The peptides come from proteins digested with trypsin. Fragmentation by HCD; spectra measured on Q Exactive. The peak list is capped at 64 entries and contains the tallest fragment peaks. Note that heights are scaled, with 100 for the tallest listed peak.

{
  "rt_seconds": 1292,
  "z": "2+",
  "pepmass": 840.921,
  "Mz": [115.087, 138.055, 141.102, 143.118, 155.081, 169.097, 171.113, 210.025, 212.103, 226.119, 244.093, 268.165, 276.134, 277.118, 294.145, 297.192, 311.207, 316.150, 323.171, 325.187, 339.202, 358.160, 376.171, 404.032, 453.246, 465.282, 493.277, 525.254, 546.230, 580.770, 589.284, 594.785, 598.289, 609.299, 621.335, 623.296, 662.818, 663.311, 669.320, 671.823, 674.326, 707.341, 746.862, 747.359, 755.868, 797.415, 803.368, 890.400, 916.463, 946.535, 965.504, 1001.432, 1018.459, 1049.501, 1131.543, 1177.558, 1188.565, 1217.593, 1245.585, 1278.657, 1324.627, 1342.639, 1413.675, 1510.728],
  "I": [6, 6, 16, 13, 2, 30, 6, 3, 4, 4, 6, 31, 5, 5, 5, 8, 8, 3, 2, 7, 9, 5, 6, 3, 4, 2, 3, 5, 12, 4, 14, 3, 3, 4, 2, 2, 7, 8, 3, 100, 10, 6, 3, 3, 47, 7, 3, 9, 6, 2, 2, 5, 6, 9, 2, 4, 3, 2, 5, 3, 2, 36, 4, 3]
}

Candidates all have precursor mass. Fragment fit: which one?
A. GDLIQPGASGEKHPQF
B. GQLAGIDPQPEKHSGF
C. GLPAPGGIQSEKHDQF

Best fit: C

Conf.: 0.99
Peaks accounted for: y_12++ (671.82), y_14++ (755.87), y_12 (1342.64), b_3 (268.17), internal PA (169.10), internal PA-CO (141.10), a_2 (143.12), y_4 (546.23), y_5 (674.33), y_7 (890.40), b_4 (339.20), a_4 (311.21), y_12-NH3++ (663.31), y_12-H2O++ (662.82), internal PGGI (325.19), y_13++ (707.34), b_2 (171.11), internal DQ (244.09), y_8 (1018.46), y_11 (1245.59), y_8-NH3 (1001.43), y_2 (294.15), y_2-H2O (276.13), y_2-NH3 (277.12), y_13 (1413.68), internal PGGIQ (453.25), internal PGG (212.10), internal APG (226.12), b_6 (493.28), y_10 (1188.57), y_14-NH3++ (747.36), y_14 (1510.73), y_14-H2O++ (746.86), y_6 (803.37), y_10++ (594.79), internal PG (155.08), y_11++ (623.30), y_9 (1131.54), a_6 (465.28), y_12-H2O (1324.63), internal PAPG (323.17)